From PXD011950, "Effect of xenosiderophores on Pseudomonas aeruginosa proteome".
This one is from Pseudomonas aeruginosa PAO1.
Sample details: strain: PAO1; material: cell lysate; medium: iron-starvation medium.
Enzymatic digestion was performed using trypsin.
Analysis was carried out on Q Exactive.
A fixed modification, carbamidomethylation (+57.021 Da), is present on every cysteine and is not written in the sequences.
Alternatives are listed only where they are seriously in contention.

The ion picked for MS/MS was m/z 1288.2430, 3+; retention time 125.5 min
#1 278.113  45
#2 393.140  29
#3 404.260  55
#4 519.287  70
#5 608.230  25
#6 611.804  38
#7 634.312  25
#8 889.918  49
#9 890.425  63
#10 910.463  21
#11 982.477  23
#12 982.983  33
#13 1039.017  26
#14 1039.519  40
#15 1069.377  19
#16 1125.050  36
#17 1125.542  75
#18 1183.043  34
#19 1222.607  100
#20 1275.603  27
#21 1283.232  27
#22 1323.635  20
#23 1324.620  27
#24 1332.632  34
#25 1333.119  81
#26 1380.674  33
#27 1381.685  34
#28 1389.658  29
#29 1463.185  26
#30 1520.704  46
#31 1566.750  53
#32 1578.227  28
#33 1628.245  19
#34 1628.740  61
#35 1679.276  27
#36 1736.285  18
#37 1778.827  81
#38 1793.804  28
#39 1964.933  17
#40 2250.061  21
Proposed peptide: NYDNTTDDFINWDGDIGKPDWGTPSQYIDDKTR, probability 99%
Molecular formula: C169H240N44O61 | Mass error: +1.1 ppm | Explained intensity: 70% | Backbone bonds with an ion: 16 of 32 | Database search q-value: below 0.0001 | Protein: Ferripyoverdine receptor (fpvA, P48632) | Residues: 495-527 | Precursor neutral mass: 3861.707 Da | Residues the ladder does not order: N1-Y2, N4-T5, T6-N11, W12-D13, G14-D15, G17-K18, P19-D20, G22-T23, S25-Q26, Y27-I28, K31-R33
Peak labels: y10 at 1222.607, y15 at 1778.827, y9 at 1125.542, y4 at 519.287, y15^2 13C at 890.425, y28^2 13C at 1628.740, y3 at 404.260, y13 at 1566.750, y15^2 at 889.918, b2 at 278.113, y18^2 13C at 1039.519, y10^2 at 611.804, y20^2 at 1125.050, y12 13C at 1381.685, y17^2 13C at 982.983, y12 at 1380.674, b3 at 393.140, y22^2 at 1275.603, y18^2 at 1039.017, y5 at 634.312, b5 at 608.230, y17^2 at 982.477, y7 at 910.463, y28^2 at 1628.245, b9-NH3 at 1069.377